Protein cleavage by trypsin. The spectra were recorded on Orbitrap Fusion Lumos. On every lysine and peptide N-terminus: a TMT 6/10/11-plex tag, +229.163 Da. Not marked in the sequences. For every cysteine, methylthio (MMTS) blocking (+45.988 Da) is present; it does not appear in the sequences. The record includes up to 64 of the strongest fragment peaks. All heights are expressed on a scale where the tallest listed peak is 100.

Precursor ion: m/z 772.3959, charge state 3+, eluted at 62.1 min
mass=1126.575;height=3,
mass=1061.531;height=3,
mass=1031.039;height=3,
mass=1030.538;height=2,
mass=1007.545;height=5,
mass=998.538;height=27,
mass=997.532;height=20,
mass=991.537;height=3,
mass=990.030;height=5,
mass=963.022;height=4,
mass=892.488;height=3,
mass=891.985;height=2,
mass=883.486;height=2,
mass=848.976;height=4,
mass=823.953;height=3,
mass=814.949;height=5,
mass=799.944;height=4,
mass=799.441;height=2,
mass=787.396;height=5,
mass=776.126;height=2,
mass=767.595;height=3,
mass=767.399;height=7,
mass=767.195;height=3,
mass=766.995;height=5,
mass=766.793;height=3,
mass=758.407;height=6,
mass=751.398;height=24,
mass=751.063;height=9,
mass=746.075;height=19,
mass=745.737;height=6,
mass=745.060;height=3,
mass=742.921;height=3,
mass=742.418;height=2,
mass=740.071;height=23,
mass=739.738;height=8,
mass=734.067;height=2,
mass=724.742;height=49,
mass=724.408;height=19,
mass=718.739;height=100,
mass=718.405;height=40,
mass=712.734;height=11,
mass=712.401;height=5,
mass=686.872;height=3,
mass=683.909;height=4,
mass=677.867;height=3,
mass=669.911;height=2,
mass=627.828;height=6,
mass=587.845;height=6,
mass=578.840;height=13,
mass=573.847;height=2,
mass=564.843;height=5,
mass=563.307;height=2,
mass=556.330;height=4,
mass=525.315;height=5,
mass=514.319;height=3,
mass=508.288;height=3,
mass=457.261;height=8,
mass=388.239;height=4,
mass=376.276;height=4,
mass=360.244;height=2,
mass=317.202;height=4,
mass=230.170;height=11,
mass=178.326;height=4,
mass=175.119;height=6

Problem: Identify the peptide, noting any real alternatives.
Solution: SAS(ph)VNKEPICLPGIM(ox)R
Probability: 0.99

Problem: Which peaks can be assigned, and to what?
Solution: 175.12: y1, 230.17: intact tag, 317.20: b1, 360.24: a2, 388.24: b2, 457.26: b3-H3PO4, 514.32: b6-H3PO4 2+, 525.32: y5-CH4SO, 556.33: b4-H3PO4, 563.31: b6 2+, 578.84: b7-H3PO4 2+, 627.83: b7 2+, 683.91: b9-H3PO4 2+, 739.74: precursor-H3PO4 3+, 751.06: precursor-CH4SO 3+, 751.40: precursor-CH4SO 3+ M+1, 758.41: b10-H3PO4 2+, 787.40: y7-CH4SO, 814.95: b11-H3PO4 2+, 891.99: b13-H3PO4 2+, 892.49: b13-H3PO4 2+ M+1, 997.53: y9-CH4SO, 1061.53: y9, 1126.58: y10-CH4SO